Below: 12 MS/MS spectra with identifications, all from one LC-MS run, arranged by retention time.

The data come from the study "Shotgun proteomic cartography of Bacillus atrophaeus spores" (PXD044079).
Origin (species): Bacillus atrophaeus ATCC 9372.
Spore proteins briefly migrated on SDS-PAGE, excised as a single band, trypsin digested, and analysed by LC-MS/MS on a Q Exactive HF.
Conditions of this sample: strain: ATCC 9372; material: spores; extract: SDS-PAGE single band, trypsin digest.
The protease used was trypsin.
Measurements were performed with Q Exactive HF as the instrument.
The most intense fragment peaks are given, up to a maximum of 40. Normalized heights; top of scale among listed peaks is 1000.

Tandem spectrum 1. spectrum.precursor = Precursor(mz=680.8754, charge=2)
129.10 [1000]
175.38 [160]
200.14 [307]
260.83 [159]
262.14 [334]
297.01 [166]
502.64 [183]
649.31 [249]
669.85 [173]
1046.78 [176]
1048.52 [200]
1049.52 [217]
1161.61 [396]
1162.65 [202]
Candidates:
* AKLNNSTELKDK (prob. 90%)
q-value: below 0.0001
Ion assignments:
ion	m/z
y1-H2O	129.10
b2	200.14
y2	262.14
y9	1048.52
y9+i	1049.52
y10	1161.61

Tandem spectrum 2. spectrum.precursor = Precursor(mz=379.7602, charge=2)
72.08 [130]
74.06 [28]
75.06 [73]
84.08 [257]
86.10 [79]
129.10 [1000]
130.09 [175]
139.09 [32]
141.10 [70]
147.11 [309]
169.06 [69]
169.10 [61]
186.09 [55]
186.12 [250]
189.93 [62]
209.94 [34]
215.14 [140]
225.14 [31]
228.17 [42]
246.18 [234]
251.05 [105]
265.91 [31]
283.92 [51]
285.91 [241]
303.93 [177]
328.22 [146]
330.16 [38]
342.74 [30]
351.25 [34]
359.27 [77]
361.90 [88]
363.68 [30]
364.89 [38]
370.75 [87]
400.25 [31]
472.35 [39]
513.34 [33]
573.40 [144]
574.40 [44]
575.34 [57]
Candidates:
* GKTLIVK (prob. 99%)
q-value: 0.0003
Ion assignments:
ion	m/z
imm. V	72.08
imm. T	74.06
imm. K-NH3	84.08
imm. L/I	86.10
y1-H2O	129.10
y1-NH3	130.09
y1	147.11
b2-NH3	169.10
b2	186.12
y2-H2O	228.17
y2	246.18
TLI internal	328.22
y6-NH3^2	342.74
y6^2	351.25
y3	359.27
prec-H2O^2	370.75
b4	400.25
y4	472.35
b5	513.34
y5	573.40

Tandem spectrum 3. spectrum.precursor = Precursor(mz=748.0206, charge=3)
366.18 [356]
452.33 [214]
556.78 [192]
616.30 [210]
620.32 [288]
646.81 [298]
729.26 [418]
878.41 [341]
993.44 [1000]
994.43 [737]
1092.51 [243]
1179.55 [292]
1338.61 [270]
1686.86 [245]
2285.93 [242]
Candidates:
* DLHGKQPEGTSVDEESEVSAK (prob. 90%)
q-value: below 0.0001
Ion assignments:
ion	m/z
b3	366.18
b12-H2O^2	616.30
y6	620.32
y8	878.41
y9	993.44
y10	1092.51
y11	1179.55

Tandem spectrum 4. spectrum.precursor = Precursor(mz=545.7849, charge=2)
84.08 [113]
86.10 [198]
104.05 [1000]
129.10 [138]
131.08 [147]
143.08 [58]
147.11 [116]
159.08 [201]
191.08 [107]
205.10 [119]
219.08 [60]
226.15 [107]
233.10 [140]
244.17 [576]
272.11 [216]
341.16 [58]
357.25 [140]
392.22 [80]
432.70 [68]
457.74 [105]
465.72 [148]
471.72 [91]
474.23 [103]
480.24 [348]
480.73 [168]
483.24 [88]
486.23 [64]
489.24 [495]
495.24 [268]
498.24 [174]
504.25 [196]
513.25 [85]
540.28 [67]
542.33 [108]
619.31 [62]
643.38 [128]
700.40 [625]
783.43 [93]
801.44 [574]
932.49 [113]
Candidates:
* ASMTGTGQLPK (prob. 90%)
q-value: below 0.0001
Ion assignments:
ion	m/z
imm. K-NH3	84.08
imm. L/I	86.10
imm. M	104.05
y1-H2O	129.10
a2	131.08
y1	147.11
b2	159.08
SM-CO internal	191.08
MT-CO internal	205.10
SM internal	219.08
y2-H2O	226.15
MT internal	233.10
y2	244.17
b3-H2O	272.11
y3	357.25
y8-H2O^2	392.22
y9-H2O^2	457.74
y5	542.33
y6	643.38
y7	700.40
y8-H2O	783.43
y8	801.44
y9	932.49

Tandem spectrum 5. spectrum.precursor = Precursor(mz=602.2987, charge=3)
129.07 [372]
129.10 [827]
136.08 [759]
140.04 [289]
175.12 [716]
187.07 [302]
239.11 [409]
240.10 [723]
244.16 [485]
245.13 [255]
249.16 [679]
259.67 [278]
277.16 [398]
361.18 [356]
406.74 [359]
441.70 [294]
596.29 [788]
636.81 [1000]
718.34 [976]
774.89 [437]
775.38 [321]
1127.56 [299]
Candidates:
* QQLYTEDDANNRLPK (prob. 90%)
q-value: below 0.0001
Ion assignments:
ion	m/z
y1-H2O	129.10
imm. Y	136.08
DA internal	187.07
b2-H2O	239.11
b2-NH3	240.10
y2	244.16
y7^2	406.74
prec-H2O^3	596.29
y11^2	636.81
y12^2	718.34
y13^2	774.89

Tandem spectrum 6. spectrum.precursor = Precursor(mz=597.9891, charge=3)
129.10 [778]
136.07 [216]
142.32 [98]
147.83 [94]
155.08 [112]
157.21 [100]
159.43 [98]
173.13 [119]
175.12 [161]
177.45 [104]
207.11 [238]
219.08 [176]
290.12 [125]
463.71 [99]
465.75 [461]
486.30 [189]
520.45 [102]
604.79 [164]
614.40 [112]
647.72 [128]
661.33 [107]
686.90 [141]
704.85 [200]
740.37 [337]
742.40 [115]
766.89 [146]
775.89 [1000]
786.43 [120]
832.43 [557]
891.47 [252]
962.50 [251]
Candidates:
* KLAASLYDNGYRPPAR (prob. 99%)
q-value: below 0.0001
Ion assignments:
ion	m/z
imm. Y	136.07
y1	175.12
y8^2	465.75
y10^2	604.79
y11^2	661.33
y12^2	704.85
y13^2	740.37
y6-NH3	742.40
y14-H2O^2	766.89
y14^2	775.89
y15^2	832.43

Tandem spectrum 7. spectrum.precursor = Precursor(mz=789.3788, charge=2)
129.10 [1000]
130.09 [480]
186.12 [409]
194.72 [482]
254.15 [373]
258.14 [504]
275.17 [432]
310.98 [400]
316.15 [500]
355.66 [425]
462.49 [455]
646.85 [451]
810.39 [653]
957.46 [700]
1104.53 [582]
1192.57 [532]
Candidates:
* LSDASFFYKEDQK (prob. 90%)
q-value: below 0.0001
Ion assignments:
ion	m/z
y1-H2O	129.10
y1-NH3	130.09
y2-NH3	258.14
y2	275.17
b3	316.15
y6	810.39
y7	957.46
y8	1104.53

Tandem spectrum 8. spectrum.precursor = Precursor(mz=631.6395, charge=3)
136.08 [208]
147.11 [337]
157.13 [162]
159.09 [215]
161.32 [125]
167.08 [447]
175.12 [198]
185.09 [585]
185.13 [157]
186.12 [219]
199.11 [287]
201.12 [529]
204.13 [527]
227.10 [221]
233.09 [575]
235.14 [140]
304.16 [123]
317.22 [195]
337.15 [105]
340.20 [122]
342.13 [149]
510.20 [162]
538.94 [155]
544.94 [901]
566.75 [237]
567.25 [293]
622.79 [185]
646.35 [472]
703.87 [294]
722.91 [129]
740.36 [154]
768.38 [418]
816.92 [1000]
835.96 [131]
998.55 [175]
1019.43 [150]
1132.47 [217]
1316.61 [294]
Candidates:
* EMPEDGYRGEDIIAIGK (prob. 90%)
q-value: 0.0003
Ion assignments:
ion	m/z
imm. Y	136.08
y1	147.11
y2-H2O	186.12
y2	204.13
a2	233.09
y3	317.22
PED internal	342.13
y15^3	544.94
y12^2	646.35
y13^2	703.87
y14^2	768.38
y15^2	816.92

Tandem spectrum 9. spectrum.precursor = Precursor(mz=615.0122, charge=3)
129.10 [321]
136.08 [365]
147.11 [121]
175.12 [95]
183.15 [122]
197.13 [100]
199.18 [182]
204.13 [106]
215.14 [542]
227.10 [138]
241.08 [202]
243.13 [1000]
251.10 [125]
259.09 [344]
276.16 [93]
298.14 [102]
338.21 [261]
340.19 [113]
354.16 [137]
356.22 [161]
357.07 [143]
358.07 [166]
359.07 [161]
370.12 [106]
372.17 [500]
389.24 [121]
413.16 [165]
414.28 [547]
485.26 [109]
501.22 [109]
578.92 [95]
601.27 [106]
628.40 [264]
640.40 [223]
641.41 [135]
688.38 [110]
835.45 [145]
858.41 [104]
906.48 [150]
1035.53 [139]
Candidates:
* LIKGEVPAEDYTLPIGK (prob. 90%)
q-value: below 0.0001
Ion assignments:
ion	m/z
y1-H2O	129.10
imm. Y	136.08
y1	147.11
a2	199.18
y2	204.13
PAE internal	298.14
y4	414.28
y6	628.40
b6	640.40
y8	906.48
y9	1035.53

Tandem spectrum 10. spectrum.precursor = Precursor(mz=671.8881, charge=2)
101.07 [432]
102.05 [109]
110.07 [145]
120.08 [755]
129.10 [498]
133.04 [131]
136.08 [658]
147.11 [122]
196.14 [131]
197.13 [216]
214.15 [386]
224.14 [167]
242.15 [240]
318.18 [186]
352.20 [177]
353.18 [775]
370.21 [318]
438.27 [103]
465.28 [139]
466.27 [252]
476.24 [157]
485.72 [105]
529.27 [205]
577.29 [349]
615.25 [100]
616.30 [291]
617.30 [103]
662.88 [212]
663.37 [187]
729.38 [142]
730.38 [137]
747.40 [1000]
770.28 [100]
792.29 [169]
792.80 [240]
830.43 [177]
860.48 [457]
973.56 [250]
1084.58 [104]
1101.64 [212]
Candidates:
* QLQLIGITGTNGK (prob. 99%)
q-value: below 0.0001
Ion assignments:
ion	m/z
a1	101.07
y1-H2O	129.10
y1	147.11
a2	214.15
b2-H2O	224.14
b2	242.15
y3	318.18
b3-H2O	352.20
b3-NH3	353.18
b3	370.21
b4-H2O	465.28
b4-NH3	466.27
y5	476.24
y6	577.29
prec-H2O^2	662.88
prec-NH3^2	663.37
y8-H2O	729.38
y8-NH3	730.38
y8	747.40
y9	860.48
y10	973.56

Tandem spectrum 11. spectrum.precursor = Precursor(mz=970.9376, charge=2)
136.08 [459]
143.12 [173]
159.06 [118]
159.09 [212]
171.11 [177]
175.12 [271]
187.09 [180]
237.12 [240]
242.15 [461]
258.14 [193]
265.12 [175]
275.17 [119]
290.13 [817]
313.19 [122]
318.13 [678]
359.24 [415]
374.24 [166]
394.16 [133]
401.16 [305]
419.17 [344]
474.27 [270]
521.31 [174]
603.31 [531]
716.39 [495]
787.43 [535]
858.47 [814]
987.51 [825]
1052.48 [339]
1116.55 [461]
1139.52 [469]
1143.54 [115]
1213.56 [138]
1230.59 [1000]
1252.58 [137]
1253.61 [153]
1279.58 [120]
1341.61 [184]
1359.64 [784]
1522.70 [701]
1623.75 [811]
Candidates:
* MWTYENEEAAIEDALR (prob. 99%)
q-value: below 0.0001
Ion assignments:
ion	m/z
imm. Y	136.08
imm. W	159.09
y1	175.12
TY-CO internal	237.12
TY internal	265.12
a2	290.13
b2	318.13
y3	359.24
TYE internal	394.16
b3-H2O	401.16
b3	419.17
y4	474.27
y5	603.31
y6	716.39
y7	787.43
y8	858.47
y9	987.51
y10	1116.55
y11-NH3	1213.56
y11	1230.59
y12	1359.64
y13	1522.70
y14	1623.75

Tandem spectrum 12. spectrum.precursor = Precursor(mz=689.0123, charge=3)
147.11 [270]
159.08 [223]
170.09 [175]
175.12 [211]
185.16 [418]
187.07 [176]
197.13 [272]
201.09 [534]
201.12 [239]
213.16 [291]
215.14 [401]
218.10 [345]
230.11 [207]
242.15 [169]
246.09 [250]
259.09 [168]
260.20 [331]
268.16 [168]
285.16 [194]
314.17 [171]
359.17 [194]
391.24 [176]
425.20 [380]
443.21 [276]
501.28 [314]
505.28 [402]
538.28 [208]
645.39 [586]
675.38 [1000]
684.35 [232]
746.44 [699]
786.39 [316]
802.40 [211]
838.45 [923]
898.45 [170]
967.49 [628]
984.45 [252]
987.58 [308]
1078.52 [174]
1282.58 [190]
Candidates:
* ELAEIAGVDAEEYGLNMLK (prob. 99%)
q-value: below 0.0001
Ion assignments:
ion	m/z
y1	147.11
DA-CO internal	159.08
DA internal	187.07
AE internal	201.09
a2	215.14
NM-CO internal	218.10
IAG internal	242.15
NM internal	246.09
EE internal	259.09
y2	260.20
GLN internal	285.16
b3	314.17
LNM internal	359.17
y3	391.24
b4-H2O	425.20
b4	443.21
y4	505.28
b5-H2O	538.28
y6	675.38
b7	684.35
y7	838.45
b9	898.45
y8	967.49
y9-H2O	1078.52
y11	1282.58